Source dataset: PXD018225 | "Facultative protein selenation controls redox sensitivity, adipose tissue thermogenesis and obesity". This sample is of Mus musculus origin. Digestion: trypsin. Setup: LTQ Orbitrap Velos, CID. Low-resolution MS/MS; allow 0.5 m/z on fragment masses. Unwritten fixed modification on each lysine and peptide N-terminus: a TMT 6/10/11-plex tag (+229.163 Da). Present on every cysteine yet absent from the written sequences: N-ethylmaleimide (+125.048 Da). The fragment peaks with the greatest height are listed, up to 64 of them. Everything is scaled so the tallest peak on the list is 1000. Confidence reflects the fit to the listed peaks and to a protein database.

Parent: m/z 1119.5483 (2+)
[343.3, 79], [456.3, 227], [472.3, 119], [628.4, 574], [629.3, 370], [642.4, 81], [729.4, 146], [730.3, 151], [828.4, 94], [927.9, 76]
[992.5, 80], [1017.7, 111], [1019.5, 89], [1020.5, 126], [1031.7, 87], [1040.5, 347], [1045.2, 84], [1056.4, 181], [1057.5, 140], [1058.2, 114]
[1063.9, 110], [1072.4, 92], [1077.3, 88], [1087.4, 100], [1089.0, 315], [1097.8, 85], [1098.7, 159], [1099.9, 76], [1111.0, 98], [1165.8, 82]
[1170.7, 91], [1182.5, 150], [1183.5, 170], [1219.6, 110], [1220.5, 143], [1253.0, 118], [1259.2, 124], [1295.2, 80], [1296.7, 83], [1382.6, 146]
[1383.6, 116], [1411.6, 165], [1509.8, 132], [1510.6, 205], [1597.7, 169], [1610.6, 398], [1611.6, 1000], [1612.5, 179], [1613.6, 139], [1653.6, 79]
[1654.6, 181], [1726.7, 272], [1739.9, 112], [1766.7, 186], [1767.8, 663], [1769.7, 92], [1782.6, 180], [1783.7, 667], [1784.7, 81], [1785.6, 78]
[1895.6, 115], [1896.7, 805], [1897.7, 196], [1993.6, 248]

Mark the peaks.
472.3 = y4, 642.4 = y6, 729.4 = y7, 828.4 = y8, 1056.4 = y9, 1219.6 = y10, 1382.6 = y11, 1610.6 = y12, 1782.6 = y14, 1895.6 = y15, 343.3 = b1, 456.3 = b2, 628.4 = b4, 1019.5 = b6, 1182.5 = b7, 1653.6 = b11, 1766.7 = b12, 1057.5 = y9 M+1, 1383.6 = y11 M+1

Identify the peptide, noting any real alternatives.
{"ILGDCYYCVSGLPEAR": "almost certain"}